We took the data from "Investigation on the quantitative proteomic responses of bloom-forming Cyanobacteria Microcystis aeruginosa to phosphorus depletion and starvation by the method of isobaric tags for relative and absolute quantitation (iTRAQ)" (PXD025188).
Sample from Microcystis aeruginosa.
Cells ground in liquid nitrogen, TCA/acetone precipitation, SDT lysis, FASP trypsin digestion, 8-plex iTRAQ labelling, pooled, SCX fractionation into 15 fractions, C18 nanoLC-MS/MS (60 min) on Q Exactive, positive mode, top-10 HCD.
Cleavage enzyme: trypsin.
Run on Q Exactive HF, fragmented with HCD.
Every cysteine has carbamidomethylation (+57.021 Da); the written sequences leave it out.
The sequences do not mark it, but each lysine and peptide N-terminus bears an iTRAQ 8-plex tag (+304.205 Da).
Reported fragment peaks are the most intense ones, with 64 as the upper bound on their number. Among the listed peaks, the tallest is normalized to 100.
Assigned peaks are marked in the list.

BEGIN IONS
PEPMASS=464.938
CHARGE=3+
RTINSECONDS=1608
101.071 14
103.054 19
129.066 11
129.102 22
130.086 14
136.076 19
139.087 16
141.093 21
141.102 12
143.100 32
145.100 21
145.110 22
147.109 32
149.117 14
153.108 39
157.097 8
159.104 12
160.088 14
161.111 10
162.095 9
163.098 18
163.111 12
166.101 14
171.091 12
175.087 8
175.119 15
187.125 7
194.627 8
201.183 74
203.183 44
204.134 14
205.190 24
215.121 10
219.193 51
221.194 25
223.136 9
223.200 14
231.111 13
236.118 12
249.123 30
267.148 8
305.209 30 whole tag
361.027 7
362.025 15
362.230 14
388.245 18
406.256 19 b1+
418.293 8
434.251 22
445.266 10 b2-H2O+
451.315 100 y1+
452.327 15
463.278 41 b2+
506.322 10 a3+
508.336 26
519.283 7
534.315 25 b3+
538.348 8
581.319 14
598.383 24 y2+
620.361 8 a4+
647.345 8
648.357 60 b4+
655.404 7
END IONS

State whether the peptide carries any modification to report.
No modifications to list.

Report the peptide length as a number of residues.
Length: 7 residues.

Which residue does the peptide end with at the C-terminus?
Lysine, i.e. K.

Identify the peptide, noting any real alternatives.
TGANFFK
Certainty: firm

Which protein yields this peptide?
Elongation factor G (fus, B0JSE1), residues 131 to 137.

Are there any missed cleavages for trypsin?
Zero missed sites.

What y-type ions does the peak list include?
y1 and y2.

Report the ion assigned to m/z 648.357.
What appears at m/z 648.357 is b4+, namely the first 4 residues (TGAN), charge 1+.